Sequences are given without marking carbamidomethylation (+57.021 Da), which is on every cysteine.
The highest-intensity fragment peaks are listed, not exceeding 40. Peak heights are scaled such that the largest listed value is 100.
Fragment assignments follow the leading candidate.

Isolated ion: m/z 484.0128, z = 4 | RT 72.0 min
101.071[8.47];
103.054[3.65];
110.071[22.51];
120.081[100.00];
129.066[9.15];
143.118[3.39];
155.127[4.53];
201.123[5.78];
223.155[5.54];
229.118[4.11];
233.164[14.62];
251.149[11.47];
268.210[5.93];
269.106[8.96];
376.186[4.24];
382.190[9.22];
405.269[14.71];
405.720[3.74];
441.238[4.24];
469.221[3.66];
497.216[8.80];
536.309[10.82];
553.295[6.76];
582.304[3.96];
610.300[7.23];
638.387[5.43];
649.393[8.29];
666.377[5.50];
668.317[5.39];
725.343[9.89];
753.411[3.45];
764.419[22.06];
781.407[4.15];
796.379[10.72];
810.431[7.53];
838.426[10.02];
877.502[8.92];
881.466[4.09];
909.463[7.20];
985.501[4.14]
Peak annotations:
  155.127 y1 +K[Label:13C(6)15N(2)]
  268.210 y2 +L
  405.269 y3 +H
  536.309 y4 +M
  649.393 y5 +L
  764.419 y6 +D
  877.502 y7 +L
  129.066 b2 +AG
  796.379 b8
  909.463 b9 +I
  101.071 a2
  881.466 a9
  201.123 internal DL-CO
  223.155 internal HL-CO
  229.118 internal DL
  251.149 internal HL
  269.106 internal MH
  376.186 internal FLD
  382.190 internal LMH
  497.216 internal DLMH
  110.071 H immonium
  120.081 F immonium
Peptide: AGDLR[Label:13C(6)15N(4)]DTGIFLDLMHLK[Label:13C(6)15N(2)]
Conf.: secure, 99%
Precursor mass error: -1.9 ppm
Bond coverage: 10 of 16
Protein match: X-ray repair cross-complementing protein 6 (XRCC6, P12956)
Position in protein: 190-206
Organism: Homo sapiens
Measured neutral mass: 1932.022 Da

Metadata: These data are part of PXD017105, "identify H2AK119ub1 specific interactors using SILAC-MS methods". organism=Homo sapiens. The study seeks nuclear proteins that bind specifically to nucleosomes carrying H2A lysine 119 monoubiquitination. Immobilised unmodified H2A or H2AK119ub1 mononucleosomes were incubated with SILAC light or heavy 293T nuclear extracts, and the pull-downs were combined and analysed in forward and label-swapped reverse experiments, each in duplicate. Sample details: strain: HEK293T; material: nuclear extract pull-down; extract: mononucleosome pull-down, in-gel digest; bait: H2AK119ub1 mononucleosome and unmodified H2A mononucleosome mixed. Enzymatic digestion was performed using trypsin. Spectra from Q Exactive, fragmentation method HCD.